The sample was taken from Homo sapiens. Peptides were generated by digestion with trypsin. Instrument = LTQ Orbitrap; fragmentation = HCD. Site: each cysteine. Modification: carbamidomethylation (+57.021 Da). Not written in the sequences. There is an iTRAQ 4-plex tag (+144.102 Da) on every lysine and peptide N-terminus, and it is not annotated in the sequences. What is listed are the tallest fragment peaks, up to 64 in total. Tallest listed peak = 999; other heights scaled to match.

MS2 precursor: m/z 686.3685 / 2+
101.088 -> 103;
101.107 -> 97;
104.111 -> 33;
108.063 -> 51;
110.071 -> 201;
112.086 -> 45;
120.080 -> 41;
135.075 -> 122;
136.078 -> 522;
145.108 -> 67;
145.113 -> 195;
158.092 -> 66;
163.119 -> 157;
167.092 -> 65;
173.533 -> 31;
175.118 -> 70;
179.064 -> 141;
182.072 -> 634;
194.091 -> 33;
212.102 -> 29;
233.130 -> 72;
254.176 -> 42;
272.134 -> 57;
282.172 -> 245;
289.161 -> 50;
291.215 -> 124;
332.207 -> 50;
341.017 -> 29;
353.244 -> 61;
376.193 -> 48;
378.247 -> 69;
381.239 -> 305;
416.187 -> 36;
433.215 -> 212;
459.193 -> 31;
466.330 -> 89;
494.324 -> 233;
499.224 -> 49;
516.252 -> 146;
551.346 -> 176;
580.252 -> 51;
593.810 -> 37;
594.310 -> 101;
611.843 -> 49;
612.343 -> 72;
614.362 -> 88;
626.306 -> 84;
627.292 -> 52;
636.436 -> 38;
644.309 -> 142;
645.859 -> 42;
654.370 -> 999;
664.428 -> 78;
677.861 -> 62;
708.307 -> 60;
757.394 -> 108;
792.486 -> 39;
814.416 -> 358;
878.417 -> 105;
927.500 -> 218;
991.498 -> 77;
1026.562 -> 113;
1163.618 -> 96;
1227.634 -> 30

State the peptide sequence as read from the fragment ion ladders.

Charge 2+ and m/z 686.3685 put the neutral mass of the precursor at 1370.722 Da.

From the C-terminus, the y series, with water plus one proton (19.018) as its origin:
y1 175.118: +156.100 = R
y2 289.161: +114.043 = N
y3 376.193: +87.032 = S
y4 433.215: +57.022 = G
y5 580.252: +147.037 = M(+15.99)
y6 708.307: +128.055 = Q
y8 878.417: +170.110 = possibly A + V, or G + L/I (order not shown)
y9 991.498: +113.081 = L/I
How far from the last y ion to MH+? 380.23 = possibly H + V, after taking off the terminal +144.10 (order not shown)

Start at 1.007 (a proton) and follow the b series from the N-terminus:
b1 282.172: +281.165 = H with the terminal +144.10
b2 381.239: +99.067 = V
b3 494.324: +113.085 = L/I
b4 551.346: +57.022 = G
b5 664.428: +113.082 = L/I
b6 792.486: +128.058 = Q

The assignment is HVIGLQM(+15.99)GSNR, and calculation gives its mass as 1370.721 Da. Caveat: nothing in these steps tells L from I.

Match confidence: 0.99
Peak assignments: [(654.370, "prec-CH4SO²⁺"), (814.416, "y8-CH4SO"), (381.239, "b2"), (282.172, "b1"), (494.324, "b3"), (927.500, "y9-CH4SO"), (433.215, "y4"), (110.071, "immonium H"), (551.346, "b4"), (516.252, "y5-CH4SO"), (644.309, "y6-CH4SO"), (757.394, "y7-CH4SO"), (878.417, "y8"), (466.330, "a3"), (664.428, "b5"), (991.498, "y9"), (175.118, "y1"), (158.092, "y1-NH3"), (677.861, "prec-NH3²⁺"), (353.244, "a2"), (708.307, "y6"), (272.134, "y2-NH3"), (580.252, "y5"), (289.161, "y2"), (376.193, "y3"), (112.086, "immonium R-NH3"), (254.176, "a1"), (792.486, "b6"), (636.436, "a5"), (416.187, "y4-NH3")]